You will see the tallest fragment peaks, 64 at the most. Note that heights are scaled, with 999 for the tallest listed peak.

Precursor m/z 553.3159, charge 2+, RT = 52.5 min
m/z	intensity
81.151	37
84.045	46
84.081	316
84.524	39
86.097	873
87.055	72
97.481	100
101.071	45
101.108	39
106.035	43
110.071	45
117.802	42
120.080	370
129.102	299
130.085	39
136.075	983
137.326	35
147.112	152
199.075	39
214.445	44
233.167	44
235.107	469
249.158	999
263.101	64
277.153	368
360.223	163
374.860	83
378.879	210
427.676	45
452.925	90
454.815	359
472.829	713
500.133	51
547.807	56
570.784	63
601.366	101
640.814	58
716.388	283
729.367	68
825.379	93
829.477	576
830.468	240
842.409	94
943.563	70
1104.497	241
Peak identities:
| m/z | ion |
|---|---|
| 84.045 | imm Q-17 |
| 84.081 | imm K-17 |
| 86.097 | imm L/I |
| 87.055 | imm N |
| 101.071 | imm Q |
| 101.108 | imm K |
| 129.102 | y1-18 |
| 130.085 | y1-17 |
| 136.075 | imm Y |
| 147.112 | y1 |
| 249.158 | a2 |
| 277.153 | b2 |
| 360.223 | y3 |
| 601.366 | y5 |
| 716.388 | y6 |
| 829.477 | y7 |
Suggested sequence: YLIDQINVK
Confidence: very high
Molecular formula: C51H84N12O15
Error: -0.6 ppm
Bonds covered: 5 of 8
Source protein: PiggyBac transposable element-derived protein domain-containing protein (GSPATT00004877001, A0BIY7)
Protein positions: 100-108
Species: Paramecium tetraurelia
Observed mass: 1104.617 Da
Residues the ladder does not order: Y1-L2, Q5-I6, N7-V8

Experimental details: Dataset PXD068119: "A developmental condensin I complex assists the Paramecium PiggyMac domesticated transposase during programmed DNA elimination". This sample is of Paramecium tetraurelia origin. The study asks how the Paramecium PiggyMac (Pgm) domesticated transposase and its PgmL partners are targeted during programmed DNA elimination. Proximity labelling proteomes of Pgm and PgmL4a revealed condensin I subunits, and immunoprecipitations of a developmental condensin tested its physical links to the cleavage machinery. Proteolysis: trypsin. MS used: timsTOF Pro 2.